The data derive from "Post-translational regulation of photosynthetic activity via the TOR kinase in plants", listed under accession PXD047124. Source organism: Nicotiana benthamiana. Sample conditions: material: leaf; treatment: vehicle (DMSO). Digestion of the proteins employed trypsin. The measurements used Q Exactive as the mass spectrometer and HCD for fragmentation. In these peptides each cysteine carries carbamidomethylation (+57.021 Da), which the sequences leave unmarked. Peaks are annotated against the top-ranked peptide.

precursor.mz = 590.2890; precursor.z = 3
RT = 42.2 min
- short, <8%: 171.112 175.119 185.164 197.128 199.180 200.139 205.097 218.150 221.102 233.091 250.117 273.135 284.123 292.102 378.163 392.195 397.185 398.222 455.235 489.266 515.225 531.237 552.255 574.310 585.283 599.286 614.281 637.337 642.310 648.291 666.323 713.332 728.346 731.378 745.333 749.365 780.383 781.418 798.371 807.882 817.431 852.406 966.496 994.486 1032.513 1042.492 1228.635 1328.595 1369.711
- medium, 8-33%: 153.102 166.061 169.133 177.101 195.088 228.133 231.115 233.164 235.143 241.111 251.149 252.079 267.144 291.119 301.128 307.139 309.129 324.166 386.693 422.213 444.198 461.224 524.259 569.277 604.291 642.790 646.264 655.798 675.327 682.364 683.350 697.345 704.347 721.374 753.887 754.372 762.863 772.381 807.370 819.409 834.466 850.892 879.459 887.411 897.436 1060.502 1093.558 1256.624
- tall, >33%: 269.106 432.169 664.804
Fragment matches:
772.381: y8
177.101: a2
887.411: y9
386.693: y8^2
604.291: y6
675.327: y7
754.372: y14^2
218.150: y2
205.097: b2
200.139: y2-18
489.266: y5
Rank 1: GFGFVQFVDPADAAEAK (prob. 90%)
Modified residues: none | Elemental formula: C82H117N19O25 | Calculated monoisotopic mass: 1767.8468 Da | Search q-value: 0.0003 | Neutral mass: 1767.845 Da | Stretches of unproven order: G1-F2, F4-V8, A13-E15, A16-K17